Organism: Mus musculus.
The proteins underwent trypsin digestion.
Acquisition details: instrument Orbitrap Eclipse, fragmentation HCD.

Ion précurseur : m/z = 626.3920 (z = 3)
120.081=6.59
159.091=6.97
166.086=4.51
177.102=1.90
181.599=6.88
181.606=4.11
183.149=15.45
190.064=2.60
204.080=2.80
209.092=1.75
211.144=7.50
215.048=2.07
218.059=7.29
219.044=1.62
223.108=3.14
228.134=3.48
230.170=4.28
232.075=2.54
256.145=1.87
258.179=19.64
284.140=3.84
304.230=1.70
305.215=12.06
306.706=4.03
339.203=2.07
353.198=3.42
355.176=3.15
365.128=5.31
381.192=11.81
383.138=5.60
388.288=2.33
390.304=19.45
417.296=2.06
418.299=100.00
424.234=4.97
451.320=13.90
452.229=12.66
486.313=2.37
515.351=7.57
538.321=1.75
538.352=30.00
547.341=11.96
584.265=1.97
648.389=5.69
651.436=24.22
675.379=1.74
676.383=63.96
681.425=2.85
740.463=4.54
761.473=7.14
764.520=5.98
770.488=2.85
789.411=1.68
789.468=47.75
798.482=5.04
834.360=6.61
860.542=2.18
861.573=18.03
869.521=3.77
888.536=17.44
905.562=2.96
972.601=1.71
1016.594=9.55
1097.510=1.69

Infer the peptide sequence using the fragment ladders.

Since the precursor at m/z 626.3920 has charge 3+, its neutral mass is 1876.154 Da.

y ions, from the C-terminus, starting at water plus a proton (19.018):
y1 451.320: +432.302 = K(+304.21)
y2 538.352: +87.032 = S
y3 651.436: +113.084 = L/I
y4 764.520: +113.084 = L/I
y5 861.573: +97.053 = P
Between the last y ion and the whole peptide (MH+): 1015.59 = residues not identified by this step

Take a proton (1.007) as the start and read the b series from the N-terminus:
b1 418.299: +417.292 = L/I with the terminal +304.21
b2 547.341: +129.042 = E
b3 676.383: +129.042 = E
b4 789.468: +113.085 = L/I
b5 888.536: +99.068 = V
b6 1016.594: +128.058 = Q

The match is the peptide (tmtpro)-LEEIVQPIISK(tmtpro). Its calculated mass is 1876.153 Da. These steps cannot tell L from I.

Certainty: 0.99
Explained peaks: 183.149: int(PI-CO); 211.144: int(PI); 228.134: int(VQ); 305.215: tag ion; 339.203: int(QPI); 390.304: a1; 418.299: b1; 451.320: y1; 486.313: y6-H2O^2+; 538.352: y2; 547.341: b2; 648.389: a3; 651.436: y3; 676.383: b3; 761.473: a4; 764.520: y4; 789.468: b4; 860.542: a5; 861.573: y5; 888.536: b5; 972.601: y6-NH3; 1016.594: b6